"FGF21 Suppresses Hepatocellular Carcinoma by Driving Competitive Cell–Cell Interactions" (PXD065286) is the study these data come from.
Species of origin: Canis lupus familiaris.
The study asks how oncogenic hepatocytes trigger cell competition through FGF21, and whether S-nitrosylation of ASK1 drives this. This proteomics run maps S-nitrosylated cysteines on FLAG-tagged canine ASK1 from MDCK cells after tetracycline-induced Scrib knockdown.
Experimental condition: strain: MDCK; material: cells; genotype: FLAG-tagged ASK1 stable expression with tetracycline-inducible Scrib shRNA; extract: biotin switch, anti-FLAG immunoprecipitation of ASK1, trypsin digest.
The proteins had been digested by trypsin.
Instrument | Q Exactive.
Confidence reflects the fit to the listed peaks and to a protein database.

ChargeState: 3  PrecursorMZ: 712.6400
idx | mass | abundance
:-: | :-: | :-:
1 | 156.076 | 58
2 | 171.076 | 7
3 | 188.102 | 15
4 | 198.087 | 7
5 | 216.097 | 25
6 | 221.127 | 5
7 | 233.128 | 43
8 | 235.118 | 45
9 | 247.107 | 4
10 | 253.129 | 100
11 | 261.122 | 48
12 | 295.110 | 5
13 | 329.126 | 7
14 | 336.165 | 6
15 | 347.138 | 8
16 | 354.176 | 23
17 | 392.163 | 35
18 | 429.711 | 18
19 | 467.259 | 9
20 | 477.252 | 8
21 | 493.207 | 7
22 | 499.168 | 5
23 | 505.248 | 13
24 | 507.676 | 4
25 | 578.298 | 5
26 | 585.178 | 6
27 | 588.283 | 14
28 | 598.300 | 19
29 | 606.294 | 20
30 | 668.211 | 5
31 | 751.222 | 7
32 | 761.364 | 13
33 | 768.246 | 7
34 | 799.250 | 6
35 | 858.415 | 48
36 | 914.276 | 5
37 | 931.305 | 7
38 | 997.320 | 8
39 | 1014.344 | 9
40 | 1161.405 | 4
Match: NTMC[+45.9877]TGNYTFVPYMITPH
Certainty: fairly high, 90%
Source protein: mitogen-activated protein kinase kinase kinase (MAP3K5, A0A8C0M897) | Measured neutral mass: 2134.898 Da
Annotation:
- 156.076: y1
- 253.129: y2
- 354.176: y3
- 467.259: y4
- 598.300: y5
- 761.364: y6
- 858.415: y7
- 429.711: y7^2
- 216.097: b2
- 347.138: b3
- 768.246: b7
- 931.305: b8
- 235.118: y2-H2O
- 336.165: y3-H2O
- 198.087: b2-H2O
- 329.126: b3-H2O
- 751.222: b7-NH3
- 914.276: b8-NH3
- 1014.344: b9-H2O
- 1161.405: b10-H2O
- 188.102: a2
- 233.128: int(PY-CO)
- 261.122: int(PY)
- 295.110: int(YM)
- 392.163: int(PYM)
- 505.248: int(PYMI)
- 606.294: int(PYMIT)